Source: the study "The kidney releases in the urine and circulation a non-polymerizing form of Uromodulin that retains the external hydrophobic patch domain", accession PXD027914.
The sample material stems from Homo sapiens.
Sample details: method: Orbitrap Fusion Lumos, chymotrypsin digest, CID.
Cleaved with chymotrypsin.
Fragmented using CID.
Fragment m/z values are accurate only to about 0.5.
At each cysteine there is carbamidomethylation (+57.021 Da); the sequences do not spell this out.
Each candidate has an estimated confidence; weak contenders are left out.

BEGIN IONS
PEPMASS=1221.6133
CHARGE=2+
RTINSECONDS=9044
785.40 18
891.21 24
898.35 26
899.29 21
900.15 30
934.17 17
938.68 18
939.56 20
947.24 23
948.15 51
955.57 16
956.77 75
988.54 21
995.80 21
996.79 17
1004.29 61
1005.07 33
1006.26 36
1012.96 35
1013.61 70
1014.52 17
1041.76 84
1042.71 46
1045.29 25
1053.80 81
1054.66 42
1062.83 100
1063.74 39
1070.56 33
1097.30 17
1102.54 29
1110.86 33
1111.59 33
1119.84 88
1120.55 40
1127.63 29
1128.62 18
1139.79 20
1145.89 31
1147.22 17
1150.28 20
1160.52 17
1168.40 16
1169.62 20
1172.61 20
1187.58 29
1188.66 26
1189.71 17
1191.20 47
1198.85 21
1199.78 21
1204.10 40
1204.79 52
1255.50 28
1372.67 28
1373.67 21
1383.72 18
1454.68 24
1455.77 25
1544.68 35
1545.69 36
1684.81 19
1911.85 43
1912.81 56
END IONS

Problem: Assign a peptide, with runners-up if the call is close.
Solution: TLNVLEDLGDGQKANDDIIVNW - 99%

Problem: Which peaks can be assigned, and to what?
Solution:
785.40  b7+
898.35  b8+
900.15  b17++
955.57  b9+
988.54  y8+
1012.96  b19++
1070.56  b10+
1127.63  b11+
1128.62  b11+ iso1
1169.62  y10-H2O+
1187.58  y10+
1188.66  y10+ iso1
1255.50  b12+
1372.67  y12+
1373.67  y12+ iso1
1383.72  b13+
1454.68  b14+
1455.77  b14+ iso1
1544.68  y14+
1545.69  y14+ iso1
1911.85  b18+
1912.81  b18+ iso1

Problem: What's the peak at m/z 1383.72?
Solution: m/z 1383.72 = b13+; the first 13 residues (TLNVLEDLGDGQK), charge 1+.

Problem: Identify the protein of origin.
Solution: Plastin-3 (PLS3, P13797), residues 506 to 527.

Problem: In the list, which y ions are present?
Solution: y8, y10, y12 and y14.

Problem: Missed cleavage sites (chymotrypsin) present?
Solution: missed=3; after L2, L5 and L8.